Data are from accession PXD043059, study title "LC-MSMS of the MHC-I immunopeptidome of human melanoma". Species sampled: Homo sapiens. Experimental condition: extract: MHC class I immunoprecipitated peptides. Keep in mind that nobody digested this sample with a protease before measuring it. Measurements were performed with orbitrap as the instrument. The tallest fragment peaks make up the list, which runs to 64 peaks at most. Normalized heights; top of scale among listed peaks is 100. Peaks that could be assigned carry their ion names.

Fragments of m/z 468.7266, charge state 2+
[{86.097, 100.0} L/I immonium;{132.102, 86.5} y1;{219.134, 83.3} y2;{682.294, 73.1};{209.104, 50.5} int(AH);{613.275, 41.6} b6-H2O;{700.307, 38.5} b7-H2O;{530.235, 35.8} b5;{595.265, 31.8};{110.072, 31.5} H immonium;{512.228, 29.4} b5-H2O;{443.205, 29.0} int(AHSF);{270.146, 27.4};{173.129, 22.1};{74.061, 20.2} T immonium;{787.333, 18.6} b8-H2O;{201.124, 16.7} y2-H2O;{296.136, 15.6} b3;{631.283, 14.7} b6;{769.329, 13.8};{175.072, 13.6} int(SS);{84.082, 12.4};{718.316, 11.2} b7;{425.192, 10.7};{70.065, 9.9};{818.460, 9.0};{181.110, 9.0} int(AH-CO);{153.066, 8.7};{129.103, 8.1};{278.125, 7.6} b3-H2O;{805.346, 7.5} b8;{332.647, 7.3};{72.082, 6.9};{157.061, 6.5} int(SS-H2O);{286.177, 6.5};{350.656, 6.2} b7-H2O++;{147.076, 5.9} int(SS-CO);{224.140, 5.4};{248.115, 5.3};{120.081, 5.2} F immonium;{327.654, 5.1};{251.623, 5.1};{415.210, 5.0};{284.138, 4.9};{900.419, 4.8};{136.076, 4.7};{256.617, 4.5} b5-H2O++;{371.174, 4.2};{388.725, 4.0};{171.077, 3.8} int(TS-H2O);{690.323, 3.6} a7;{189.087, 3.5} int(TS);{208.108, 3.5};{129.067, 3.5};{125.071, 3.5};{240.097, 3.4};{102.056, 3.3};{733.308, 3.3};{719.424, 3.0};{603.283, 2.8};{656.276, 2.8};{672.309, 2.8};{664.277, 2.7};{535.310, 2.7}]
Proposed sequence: SAHSFTSSI (0.95)
Molecular formula: C40H61N11O15
Matched intensity: 68%
Bond coverage: 5 of 8
Source protein: Mucin-3A (MUC3A, Q02505)
Residues: 2320-2328
Organism: Homo sapiens
Measured neutral mass: 935.439 Da
Order not shown by the fragments: S1-H3, S4-F5